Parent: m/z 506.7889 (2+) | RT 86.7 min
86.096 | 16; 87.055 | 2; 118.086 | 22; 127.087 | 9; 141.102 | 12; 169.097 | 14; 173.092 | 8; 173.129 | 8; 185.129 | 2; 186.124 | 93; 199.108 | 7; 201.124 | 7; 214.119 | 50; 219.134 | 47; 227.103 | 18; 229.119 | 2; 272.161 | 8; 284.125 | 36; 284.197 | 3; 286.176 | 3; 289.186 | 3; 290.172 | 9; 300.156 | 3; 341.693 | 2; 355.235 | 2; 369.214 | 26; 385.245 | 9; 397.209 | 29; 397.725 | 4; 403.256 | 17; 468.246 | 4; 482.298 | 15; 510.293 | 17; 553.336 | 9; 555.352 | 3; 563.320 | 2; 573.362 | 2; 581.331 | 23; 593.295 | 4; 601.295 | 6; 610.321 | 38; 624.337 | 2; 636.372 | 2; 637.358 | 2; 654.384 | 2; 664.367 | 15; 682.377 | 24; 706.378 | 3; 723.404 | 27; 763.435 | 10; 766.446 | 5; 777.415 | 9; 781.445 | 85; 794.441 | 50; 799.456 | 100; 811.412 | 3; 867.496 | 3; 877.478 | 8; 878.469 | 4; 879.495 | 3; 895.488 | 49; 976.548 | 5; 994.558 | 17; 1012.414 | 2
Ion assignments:
y1: 118.086
y2: 219.134
y3: 290.172
y4: 403.256
y6: 573.362
y8: 799.456
b2: 214.119
b6: 610.321
b7: 723.404
b8: 794.441
b9: 895.488
y2-H2O: 201.124
y3-H2O: 272.161
y4-H2O: 385.245
y6-H2O: 555.352
y8-H2O: 781.445
b6-NH3: 593.295
b7-NH3: 706.378
b8-NH3: 777.415
b9-H2O: 877.478
b9-NH3: 878.469
a1: 87.055
a2: 186.124
a8: 766.446
a9: 867.496
int AT: 173.092
int LA: 185.129
int PE-CO: 199.108
int PE: 227.103
int PEG: 284.125
int GLL: 284.197
int LAT: 286.176
int EGL: 300.156
int GLLA: 355.235
int PEGL: 397.209
int PEGLL: 510.293
int PEGLLA: 581.331
L/I immonium: 86.096
Likeliest peptide: NVPEGLLATV - 99%
PTMs: none | Formula: C45H77N11O15 | Mass error: +3.1 ppm | Intensity explained: 80% | Backbone bonds with an ion: 6 of 9 | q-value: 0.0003 | Observed mass: 1011.563 Da | Residues whose order the peaks leave open: N1-V2, P3-E4, G5-L6

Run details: Source organism: Homo sapiens. Sample conditions: run type: fraction series; strain: SK-N-MC expressing HLA-A*02:01; material: cells; health: Ewing sarcoma; treatment: untreated; extract: HLA class I peptides (bb7.2 immunoprecipitation); fraction: 6. The experiment did not involve protease digestion of the sample. Note that the instrument was Orbitrap Fusion.